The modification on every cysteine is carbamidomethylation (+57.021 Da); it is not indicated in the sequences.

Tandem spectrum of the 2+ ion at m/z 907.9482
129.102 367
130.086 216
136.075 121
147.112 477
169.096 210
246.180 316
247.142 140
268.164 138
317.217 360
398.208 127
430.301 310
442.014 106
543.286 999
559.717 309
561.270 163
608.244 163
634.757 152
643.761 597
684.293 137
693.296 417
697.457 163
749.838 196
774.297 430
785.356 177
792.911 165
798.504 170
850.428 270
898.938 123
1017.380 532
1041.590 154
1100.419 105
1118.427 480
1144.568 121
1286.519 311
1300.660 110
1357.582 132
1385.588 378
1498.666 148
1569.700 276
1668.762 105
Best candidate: DDRGSGADAGDTPAVLAVK 99%
Modified residues: none; Formula: C74H123N23O30; Theoretical neutral mass: 1813.8806 Da; Precursor mass error: +0.7 ppm; Explained intensity: 82%; Backbone bonds with an ion: 11 of 18; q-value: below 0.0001
Annotated peaks:
* 147.112 = y1
* 246.180 = y2
* 317.217 = y3
* 430.301 = y4
* 697.457 = y7
* 798.504 = y8
* 1041.590 = y11
* 792.911 = y17++
* 850.428 = y18++
* 774.297 = b8
* 1017.380 = b11
* 1118.427 = b12
* 559.717 = b12++
* 608.244 = b13++
* 1286.519 = b14
* 643.761 = b14++
* 1385.588 = b15
* 693.296 = b15++
* 1498.666 = b16
* 749.838 = b16++
* 1569.700 = b17
* 785.356 = b17++
* 1668.762 = b18
* 129.102 = y1-H2O
* 130.086 = y1-NH3
* 1100.419 = b12-H2O
* 634.757 = b14-H2O++
* 684.293 = b15-H2O++
* 1357.582 = a15
* 898.938 = p-H2O++
* 169.096 = int PA
* 268.164 = int PAV

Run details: In terms of species, the sample is from Sparus aurata. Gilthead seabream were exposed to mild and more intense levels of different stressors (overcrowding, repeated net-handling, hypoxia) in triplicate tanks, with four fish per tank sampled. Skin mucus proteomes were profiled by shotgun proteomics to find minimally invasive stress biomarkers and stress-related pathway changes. Conditions of this sample: material: skin mucus; treatment: hypoxia. Digestion of the proteins employed trypsin. Measured on Q Exactive.